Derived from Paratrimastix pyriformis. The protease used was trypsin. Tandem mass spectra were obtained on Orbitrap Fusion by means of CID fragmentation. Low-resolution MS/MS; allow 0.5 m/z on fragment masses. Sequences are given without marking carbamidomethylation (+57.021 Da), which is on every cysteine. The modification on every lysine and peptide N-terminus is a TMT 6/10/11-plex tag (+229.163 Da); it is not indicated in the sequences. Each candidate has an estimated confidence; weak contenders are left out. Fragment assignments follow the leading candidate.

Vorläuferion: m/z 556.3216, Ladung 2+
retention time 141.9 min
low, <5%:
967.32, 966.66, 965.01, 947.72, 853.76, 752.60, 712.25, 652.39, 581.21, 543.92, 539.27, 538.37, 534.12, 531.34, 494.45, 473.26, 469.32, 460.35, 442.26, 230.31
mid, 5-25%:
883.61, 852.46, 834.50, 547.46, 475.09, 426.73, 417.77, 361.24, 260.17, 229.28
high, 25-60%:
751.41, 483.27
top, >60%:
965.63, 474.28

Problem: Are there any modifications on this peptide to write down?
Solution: The answer is no.

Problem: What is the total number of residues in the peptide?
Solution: A total of 8 residues.

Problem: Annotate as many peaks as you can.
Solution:
965.63: b7
751.41: b5
852.46: b6
361.24: y3
547.46: prec-H2O^2
260.17: y2
834.50: b6-H2O
652.39: b4
442.26: y4-H2O
966.66: b7+i
581.21: b3
752.60: b5+i

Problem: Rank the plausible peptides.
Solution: FGFAVTIQ, high, 99%

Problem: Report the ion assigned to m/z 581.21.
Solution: The peak at m/z 581.21 belongs to b3, i.e. the first 3 residues (FGF), charge 1+.

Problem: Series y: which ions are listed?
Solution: y2 and y3.

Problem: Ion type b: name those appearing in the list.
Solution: b3, b4, b5, b6 and b7.

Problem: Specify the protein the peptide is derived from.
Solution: NAD(P) transhydrogenase, mitochondrial (PAPYR_8461, B0F474), residues 563 to 570.